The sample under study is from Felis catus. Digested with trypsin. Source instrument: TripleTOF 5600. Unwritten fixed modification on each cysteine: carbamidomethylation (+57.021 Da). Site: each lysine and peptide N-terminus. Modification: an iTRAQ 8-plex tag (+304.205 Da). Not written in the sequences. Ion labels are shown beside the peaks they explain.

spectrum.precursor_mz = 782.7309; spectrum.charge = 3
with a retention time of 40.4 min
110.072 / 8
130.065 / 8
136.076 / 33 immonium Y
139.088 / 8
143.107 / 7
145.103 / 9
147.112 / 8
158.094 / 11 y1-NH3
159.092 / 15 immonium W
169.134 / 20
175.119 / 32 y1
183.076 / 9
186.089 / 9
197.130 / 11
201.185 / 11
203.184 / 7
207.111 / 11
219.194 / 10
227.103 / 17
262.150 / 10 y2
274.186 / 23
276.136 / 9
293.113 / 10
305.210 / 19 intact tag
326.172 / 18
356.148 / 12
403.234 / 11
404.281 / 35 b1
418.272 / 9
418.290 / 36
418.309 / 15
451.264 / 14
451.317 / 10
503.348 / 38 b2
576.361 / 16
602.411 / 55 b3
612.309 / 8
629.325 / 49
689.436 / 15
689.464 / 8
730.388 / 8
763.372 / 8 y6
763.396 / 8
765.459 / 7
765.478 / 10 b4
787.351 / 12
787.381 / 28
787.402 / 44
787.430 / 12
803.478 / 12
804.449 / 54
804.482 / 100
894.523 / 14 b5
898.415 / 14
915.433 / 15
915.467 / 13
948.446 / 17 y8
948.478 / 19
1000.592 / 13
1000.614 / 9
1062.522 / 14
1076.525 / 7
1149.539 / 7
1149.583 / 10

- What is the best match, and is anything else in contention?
  VVVYEATGFQGQSWEVSR
Estimated confidence: 99%